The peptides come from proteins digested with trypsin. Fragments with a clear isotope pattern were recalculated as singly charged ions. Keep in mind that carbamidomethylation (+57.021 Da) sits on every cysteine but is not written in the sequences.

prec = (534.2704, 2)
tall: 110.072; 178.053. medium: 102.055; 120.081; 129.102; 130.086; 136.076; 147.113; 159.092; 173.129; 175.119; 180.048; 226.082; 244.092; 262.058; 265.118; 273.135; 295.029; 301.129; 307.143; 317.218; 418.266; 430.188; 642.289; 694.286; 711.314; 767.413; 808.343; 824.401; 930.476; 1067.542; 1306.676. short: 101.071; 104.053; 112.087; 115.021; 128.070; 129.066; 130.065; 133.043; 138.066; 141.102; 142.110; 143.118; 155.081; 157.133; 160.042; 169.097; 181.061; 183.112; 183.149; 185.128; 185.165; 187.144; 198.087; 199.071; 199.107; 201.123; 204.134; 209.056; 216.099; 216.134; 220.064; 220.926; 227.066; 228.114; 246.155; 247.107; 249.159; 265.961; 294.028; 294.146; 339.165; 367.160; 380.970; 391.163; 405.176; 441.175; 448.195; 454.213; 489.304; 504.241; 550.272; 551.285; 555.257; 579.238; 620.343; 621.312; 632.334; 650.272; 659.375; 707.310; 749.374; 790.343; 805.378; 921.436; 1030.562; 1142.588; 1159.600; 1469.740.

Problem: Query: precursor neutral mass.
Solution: 1066.526 Da [(m/z − 1.00728) × 2].

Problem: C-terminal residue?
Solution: Lysine, i.e. K.

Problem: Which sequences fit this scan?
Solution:
1. HYFMATGLK, near certain, 99%

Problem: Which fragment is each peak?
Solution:
147.113  y1
317.218  y3
418.266  y4
489.304  y5
620.343  y6
767.413  y7
930.476  y8
301.129  b2
448.195  b3
579.238  b4
650.272  b5
808.343  b7
921.436  b8
129.102  y1-H2O
130.086  y1-NH3
201.123  y4-NH3^2
430.188  b3-H2O
367.160  b6-H2O^2
273.135  a2
104.053  Imm-M
110.072  Imm-H
120.081  Imm-F
136.076  Imm-Y

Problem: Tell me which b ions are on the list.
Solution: b2, b3, b4, b5, b7 and b8.